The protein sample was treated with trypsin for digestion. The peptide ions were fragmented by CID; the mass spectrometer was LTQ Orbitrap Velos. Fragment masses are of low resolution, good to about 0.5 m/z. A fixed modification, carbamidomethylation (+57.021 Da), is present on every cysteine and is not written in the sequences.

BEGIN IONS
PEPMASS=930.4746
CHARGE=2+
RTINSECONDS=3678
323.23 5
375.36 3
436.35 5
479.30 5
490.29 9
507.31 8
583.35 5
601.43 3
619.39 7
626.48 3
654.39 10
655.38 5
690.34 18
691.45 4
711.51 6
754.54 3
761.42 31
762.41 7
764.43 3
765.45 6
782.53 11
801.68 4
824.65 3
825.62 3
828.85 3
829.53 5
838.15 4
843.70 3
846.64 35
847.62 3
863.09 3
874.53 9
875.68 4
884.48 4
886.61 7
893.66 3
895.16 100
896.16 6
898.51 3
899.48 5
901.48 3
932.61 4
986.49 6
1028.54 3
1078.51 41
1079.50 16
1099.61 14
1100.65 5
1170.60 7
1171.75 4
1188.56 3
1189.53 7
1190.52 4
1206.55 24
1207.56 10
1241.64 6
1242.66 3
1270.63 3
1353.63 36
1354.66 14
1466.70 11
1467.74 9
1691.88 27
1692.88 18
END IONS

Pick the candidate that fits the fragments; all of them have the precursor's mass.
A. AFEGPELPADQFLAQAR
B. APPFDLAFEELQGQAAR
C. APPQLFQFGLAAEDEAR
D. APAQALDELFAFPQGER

C

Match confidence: probable
Fragment assignments:
  375.36 y3
  619.39 y5
  690.34 y6
  761.42 y7
  874.53 y8
  1078.51 y10
  1206.55 y11
  1353.63 y12
  1466.70 y13
  1691.88 y15
  846.64 y15^2
  895.16 y16^2
  507.31 b5
  654.39 b6
  782.53 b7
  986.49 b9
  1099.61 b10
  1170.60 b11
  1241.64 b12
  1188.56 y11-H2O
  1189.53 y11-NH3
  764.43 b7-H2O
  765.45 b7-NH3
  479.30 a5
  626.48 a6
  754.54 a7
  901.48 a8
  490.29 y4 or b5-NH3
  655.38 b6+i
  691.45 y6+i
  762.41 y7+i
  875.68 y8+i
  1079.50 y10+i
  1100.65 b10+i
  1171.75 b11+i
  1190.52 y11-NH3+i
  1207.56 y11+i
  1242.66 b12+i
  1354.66 y12+i
  1692.88 y15+i